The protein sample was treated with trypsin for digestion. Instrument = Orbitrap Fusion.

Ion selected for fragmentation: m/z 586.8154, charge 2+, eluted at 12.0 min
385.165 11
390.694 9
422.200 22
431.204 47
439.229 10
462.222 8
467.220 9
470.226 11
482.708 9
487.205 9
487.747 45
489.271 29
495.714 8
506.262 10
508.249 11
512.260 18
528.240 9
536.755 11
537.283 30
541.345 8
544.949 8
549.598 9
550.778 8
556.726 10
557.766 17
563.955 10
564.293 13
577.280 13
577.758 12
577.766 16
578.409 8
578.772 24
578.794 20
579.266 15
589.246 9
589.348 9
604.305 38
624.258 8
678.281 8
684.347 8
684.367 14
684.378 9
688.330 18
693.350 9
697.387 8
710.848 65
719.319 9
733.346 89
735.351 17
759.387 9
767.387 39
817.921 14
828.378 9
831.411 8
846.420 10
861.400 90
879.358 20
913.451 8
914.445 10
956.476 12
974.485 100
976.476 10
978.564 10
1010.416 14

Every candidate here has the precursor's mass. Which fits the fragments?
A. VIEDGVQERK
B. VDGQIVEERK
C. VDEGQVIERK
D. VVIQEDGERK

The answer is D.

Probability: 0.99
Marked peaks: 422.200 -> y7-18^2 | 431.204 -> y7^2 | 487.747 -> y8^2 | 489.271 -> y4 | 537.283 -> y9^2 | 604.305 -> y5 | 684.347 -> b6 | 733.346 -> y6 | 861.400 -> y7 | 956.476 -> y8-18 | 974.485 -> y8